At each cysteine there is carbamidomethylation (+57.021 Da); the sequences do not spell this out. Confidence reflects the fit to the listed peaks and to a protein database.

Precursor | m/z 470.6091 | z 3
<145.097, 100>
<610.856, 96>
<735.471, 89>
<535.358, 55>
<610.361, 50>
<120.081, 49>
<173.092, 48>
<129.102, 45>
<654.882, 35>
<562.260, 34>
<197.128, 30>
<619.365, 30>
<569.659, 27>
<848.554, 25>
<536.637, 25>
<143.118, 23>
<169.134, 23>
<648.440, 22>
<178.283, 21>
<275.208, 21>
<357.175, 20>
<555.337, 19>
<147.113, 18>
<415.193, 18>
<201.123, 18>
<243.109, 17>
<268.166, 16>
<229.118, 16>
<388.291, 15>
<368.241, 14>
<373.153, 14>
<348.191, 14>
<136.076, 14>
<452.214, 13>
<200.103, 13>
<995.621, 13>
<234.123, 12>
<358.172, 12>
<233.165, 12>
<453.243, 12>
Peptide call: TAQNFLSIFLKK
Conf.: 0.99
Other possibilities: none found
Monoisotopic mass: 1408.8078 Da; Cleavages seen: 11 of 11; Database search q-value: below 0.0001; From protein: Nipped-B-like protein (Nipbl, Q6KCD5); Position in protein: 1531-1542; Species: Mus musculus; Neutral mass: 1408.805 Da; Order taken from the database: none
Fragment ions: y1 147.113 | y2 275.208 | y3 388.291 | y4 535.358 | y5 648.440 | y6 735.471 | y6++ 368.241 | y7 848.554 | y8 995.621 | y9++ 555.337 | y10++ 619.365 | y11++ 654.882 | b2 173.092 | b4 415.193 | b5 562.260 | y1-H2O 129.102 | y10-H2O++ 610.361 | y10-NH3++ 610.856 | a2 145.097 | internal AQ 200.103 | internal LS 201.123 | internal QN 243.109 | internal FLS 348.191 | immonium F 120.081

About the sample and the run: Species sampled: Mus musculus. Sample conditions: material: chromatoid body from testis; genotype: control (Smg6 floxed, Ngn3-Cre negative); extract: DDX4 immunoprecipitation (chromatoid body isolation). The protein sample was treated with trypsin for digestion. Instrument: LTQ Orbitrap Elite (fragmentation by HCD).